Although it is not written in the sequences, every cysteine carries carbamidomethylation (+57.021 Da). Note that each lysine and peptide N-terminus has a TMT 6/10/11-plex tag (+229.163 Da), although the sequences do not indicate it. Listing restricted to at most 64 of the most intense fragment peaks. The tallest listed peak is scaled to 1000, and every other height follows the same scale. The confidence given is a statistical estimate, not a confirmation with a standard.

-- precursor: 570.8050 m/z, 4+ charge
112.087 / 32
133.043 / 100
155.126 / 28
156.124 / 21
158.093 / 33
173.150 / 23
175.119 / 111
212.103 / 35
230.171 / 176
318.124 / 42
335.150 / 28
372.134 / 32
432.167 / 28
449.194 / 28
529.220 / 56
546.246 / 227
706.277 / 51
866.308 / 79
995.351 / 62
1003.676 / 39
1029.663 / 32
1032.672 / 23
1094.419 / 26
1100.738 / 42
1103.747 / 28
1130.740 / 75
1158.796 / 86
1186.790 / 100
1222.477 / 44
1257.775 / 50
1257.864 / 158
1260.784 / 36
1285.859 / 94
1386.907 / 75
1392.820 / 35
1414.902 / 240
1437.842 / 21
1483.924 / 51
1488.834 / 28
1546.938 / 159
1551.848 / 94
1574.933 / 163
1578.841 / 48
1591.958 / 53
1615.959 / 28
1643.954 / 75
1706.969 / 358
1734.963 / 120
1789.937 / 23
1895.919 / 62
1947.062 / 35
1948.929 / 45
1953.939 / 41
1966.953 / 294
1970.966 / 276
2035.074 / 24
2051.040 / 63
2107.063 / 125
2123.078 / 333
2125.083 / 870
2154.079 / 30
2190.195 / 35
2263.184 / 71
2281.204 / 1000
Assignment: GGKKGAVECCPNCR
Conf.: very high
Elemental formula: C85[13C]12H165N26[15N]3O27S3; Calculated monoisotopic mass: 2279.1905 Da; Mass error: +0.2 ppm; Explained intensity: 39%; From protein: DnaJ homolog subfamily A member 1 (DNAJA1, P31689); Residues: 141-154; Protein's organism: Homo sapiens; Measured neutral mass: 2279.191 Da; Order taken from the database: G1-K4, G5-A6
Fragment ions: 175.119 y1+, 335.150 y2+, 449.194 y3+, 546.246 y4+, 706.277 y5+, 866.308 y6+, 995.351 y7+, 1094.419 y8+, 1222.477 y10+, 1186.790 b6+, 1285.859 b7+, 1414.902 b8+, 1574.933 b9+, 1734.963 b10+, 158.093 y1-NH3+, 318.124 y2-NH3+, 432.167 y3-NH3+, 529.220 y4-NH3+, 1158.796 a6+, 1257.864 a7+, 1386.907 a8+, 1546.938 a9+, 1706.969 a10+, 372.134 internal-CPN, 112.087 immonium R-NH3, 133.043 immonium C(cam), 230.171 intact tag

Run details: Taxonomy: Homo sapiens. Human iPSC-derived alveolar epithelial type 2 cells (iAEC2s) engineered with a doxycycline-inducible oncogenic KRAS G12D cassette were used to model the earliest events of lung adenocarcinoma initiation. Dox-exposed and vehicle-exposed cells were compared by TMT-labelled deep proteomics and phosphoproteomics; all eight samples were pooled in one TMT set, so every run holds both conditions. Experimental condition: strain: iPSC line with NKX2-1 GFP and SFTPC tdTomato reporters; material: iPSC-derived alveolar epithelial type 2 cells; genotype: doxycycline-inducible KRAS G12D in AAVS1; extract: whole proteome; tmt mix: doxycycline vs vehicle. The proteins were cleaved with trypsin. Note that the instrument was Q Exactive HF-X. Fragments with a clear isotope pattern were recalculated as singly charged ions.